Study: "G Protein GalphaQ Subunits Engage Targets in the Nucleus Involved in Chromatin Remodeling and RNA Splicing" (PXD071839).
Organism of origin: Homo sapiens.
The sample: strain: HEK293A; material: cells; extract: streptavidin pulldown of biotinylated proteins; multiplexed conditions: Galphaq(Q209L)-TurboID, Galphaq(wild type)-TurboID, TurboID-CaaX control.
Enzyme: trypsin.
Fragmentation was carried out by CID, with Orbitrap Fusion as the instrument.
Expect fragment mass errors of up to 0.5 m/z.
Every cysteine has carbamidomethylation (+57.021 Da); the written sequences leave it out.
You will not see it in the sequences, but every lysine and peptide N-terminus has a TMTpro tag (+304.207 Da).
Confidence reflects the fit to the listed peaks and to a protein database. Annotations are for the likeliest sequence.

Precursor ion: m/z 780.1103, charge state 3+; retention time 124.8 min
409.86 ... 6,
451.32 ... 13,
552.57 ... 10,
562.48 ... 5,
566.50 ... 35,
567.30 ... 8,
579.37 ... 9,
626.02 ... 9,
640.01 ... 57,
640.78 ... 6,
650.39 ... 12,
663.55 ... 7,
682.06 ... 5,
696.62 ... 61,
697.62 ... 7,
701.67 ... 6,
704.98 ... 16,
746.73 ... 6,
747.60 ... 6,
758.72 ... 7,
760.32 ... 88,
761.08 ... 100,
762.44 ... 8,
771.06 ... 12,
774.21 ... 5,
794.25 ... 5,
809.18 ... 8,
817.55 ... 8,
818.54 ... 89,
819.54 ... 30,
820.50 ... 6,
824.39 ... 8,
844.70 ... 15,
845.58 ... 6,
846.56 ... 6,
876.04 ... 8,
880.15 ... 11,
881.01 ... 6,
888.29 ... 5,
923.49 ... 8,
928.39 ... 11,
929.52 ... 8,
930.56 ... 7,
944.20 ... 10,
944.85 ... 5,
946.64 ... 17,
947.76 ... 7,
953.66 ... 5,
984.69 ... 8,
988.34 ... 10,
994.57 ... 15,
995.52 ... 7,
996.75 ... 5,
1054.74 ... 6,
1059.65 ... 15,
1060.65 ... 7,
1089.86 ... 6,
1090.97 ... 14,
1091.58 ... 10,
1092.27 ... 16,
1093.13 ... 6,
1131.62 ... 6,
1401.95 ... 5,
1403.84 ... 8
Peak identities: 818.54 y5; 760.32 b10++; 696.62 b9++; 640.01 b8++; 566.50 b7++; 819.54 y5 isotope; 946.64 y6; 1059.65 y7; 844.70 b12++; 994.57 b6; 451.32 y1; 650.39 y3; 880.15 b13++; 944.20 b14++ or y14-H2O++; 579.37 y2; 923.49 b5; 809.18 b11++; 1060.65 y7 isotope; 947.76 y6 isotope; 995.52 b6 isotope; 1131.62 b7; 409.86 y5++
Potential peptides:
* QTELFAHFIQPAAQK via the M+1 peak (90%)
Mods: only the fixed ones
Monoisotopic mass: 2336.3138 Da
Explained intensity: 56%
From protein: SWI/SNF-related matrix-associated actin-dependent regulator of chromatin subfamily A member 5 (SMARCA5, O60264)